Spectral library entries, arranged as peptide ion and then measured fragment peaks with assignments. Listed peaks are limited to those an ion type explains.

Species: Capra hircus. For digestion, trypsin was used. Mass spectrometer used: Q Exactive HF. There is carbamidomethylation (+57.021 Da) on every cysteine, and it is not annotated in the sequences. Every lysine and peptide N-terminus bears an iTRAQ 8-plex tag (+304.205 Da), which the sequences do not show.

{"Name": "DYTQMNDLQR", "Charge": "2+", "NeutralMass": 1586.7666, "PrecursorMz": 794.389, "masses": [101.071,104.053,112.087,136.076,158.092,175.119,230.078,230.113,242.149,286.151,303.178,343.160,361.115,399.236,416.262,420.235,489.175,514.266,531.287,555.302,583.300,628.307,645.330,666.338,684.343,776.371,812.403,887.400,904.428,1005.479,1168.541,1172.517], "heights": [16,7,9,10,11,79,7,9,8,20,12,5,12,8,100,82,5,6,11,11,19,9,10,9,12,22,23,8,15,22,76,17], "label": ["imm(Q)","imm(M)","imm(R-NH3)","imm(Y)","y(1)-NH3","y(1)","int. ND","int. TQ","int. LQ","y(2)-NH3","y(2)","int. NDL","int. MND","y(3)-NH3","y(3)","b(1)","int. QMND","y(4)-NH3","y(4)","a(2)","b(2)","y(5)-NH3","y(5)","b(3)-H2O","b(3)","y(6)","b(4)","y(7)-NH3","y(7)","y(8)","y(9)","b(7)"]}
Estimated confidence: 0.99

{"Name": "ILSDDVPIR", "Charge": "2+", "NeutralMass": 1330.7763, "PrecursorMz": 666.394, "masses": [112.087,158.093,175.119,183.149,197.128,211.144,271.176,288.204,318.094,368.229,385.256,390.298,417.163,418.293,431.178,466.313,467.300,484.324,531.378,599.352,618.408,714.371,733.437,801.413,848.462,914.494,947.534], "heights": [3,4,43,16,3,11,6,2,7,43,29,9,3,38,6,2,6,100,9,28,2,4,5,20,26,32,6], "label": ["imm(R-NH3)","y(1)-NH3","y(1)","int. PI-CO","int. VP","int. PI","y(2)-NH3","y(2)","int. SDD","y(3)-NH3","y(3)","a(1)","int. SDDV","b(1)","int. LSDD","y(4)-H2O","y(4)-NH3","y(4)","b(2)","y(5)","b(3)","y(6)","b(4)","y(7)","b(5)","y(8)","b(6)"]}
Estimated confidence: 0.99